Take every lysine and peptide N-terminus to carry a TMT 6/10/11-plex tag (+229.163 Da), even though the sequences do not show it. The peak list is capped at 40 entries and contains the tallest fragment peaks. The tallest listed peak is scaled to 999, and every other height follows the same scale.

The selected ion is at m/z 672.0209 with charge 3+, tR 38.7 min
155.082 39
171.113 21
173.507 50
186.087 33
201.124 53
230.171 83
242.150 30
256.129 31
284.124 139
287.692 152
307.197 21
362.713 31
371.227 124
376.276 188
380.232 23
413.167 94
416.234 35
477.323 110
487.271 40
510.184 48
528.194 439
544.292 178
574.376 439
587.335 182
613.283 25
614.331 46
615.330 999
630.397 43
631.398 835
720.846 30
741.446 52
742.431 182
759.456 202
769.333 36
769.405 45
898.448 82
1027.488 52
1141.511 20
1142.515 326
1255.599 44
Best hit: GEAGAPGEEDIQGPTK - 0.99
Chemical formula: C80[13C]8H142N20[15N]2O31
Mass error: -0.6 ppm
Matched intensity: 94%
Backbone bonds with an ion: 13 of 15
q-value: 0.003
Neutral mass: 2013.041 Da
What each peak is: 376.276 [y(1)] | 477.323 [y(2)] | 574.376 [y(3)] | 287.692 [y(3)++] | 631.398 [y(4)] | 759.456 [y(5)] | 380.232 [y(5)++] | 416.234 [b(2)] | 487.271 [b(3)] | 544.292 [b(4)] | 615.330 [b(5)] | 769.405 [b(7)] | 898.448 [b(8)] | 1027.488 [b(9)] | 1142.515 [b(10)] | 1255.599 [b(11)] | 307.197 [y(4)-H2O++] | 741.446 [y(5)-H2O] | 742.431 [y(5)-NH3] | 371.227 [y(5)-H2O++] | 614.331 [y(9)-H2O++] | 587.335 [a(5)] | 155.082 [int. PG] | 186.087 [int. QG] | 242.150 [int. IQ] | 256.129 [int. GPT] | 284.124 [int. PGE] | 413.167 [int. PGEE] | 528.194 [int. PGEED] | 230.171 [whole tag]

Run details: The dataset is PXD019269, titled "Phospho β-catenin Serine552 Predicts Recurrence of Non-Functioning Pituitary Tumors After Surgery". The sample analysed here came from Homo sapiens. Conditions of this sample: material: pituitary tumour tissue; clinical group: non-functioning pituitary tumour; extract: TiO2 phosphopeptide enrichment; tmt channels: non-invasive/non-recurrent (126), invasive (127, 129), recurrent (130); fraction: bRPLC fraction 7. Proteins were cut into peptides with trypsin. For these measurements the instrument was LTQ Orbitrap and fragmentation was done by HCD.